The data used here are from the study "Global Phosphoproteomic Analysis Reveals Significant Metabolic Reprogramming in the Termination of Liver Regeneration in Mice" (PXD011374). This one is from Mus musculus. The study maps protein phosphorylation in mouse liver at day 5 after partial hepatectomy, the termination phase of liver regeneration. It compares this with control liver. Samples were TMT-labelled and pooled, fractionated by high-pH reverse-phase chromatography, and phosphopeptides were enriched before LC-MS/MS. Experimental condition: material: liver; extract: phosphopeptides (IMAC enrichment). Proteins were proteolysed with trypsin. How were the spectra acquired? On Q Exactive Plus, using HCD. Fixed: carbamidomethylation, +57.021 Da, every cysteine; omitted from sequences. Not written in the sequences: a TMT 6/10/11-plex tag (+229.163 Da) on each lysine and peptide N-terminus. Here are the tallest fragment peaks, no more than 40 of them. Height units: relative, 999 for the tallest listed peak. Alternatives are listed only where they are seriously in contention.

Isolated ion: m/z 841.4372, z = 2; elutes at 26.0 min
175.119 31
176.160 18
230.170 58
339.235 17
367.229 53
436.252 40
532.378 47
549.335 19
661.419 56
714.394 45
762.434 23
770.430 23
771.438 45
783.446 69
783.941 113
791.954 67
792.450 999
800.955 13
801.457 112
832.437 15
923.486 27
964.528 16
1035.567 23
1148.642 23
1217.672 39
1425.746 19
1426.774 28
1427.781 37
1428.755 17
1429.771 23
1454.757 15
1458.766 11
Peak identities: 175.119 y1; 532.378 y2; 661.419 y3; 964.528 y6; 1035.567 y7; 1148.642 y8; 367.229 b1; 1217.672 y9-H3PO4; 436.252 b2-H3PO4; 549.335 b3-H3PO4; 923.486 b7-H3PO4; 339.235 a1; 792.450 precursor-H3PO4²⁺; 832.437 precursor-H2O²⁺; 230.170 intact tag
Peptide: HS[Phospho]LASTDEKR 0.99
Modified residues: phosphorylation on S2
Calculated monoisotopic mass: 1680.8602 Da
Mass error: -0.2 ppm
Matched intensity: 68%
Bond coverage: 7 of 9
From protein: Prolow-density lipoprotein receptor-related protein 1 (Lrp1, Q91ZX7)
Measured neutral mass: 1680.860 Da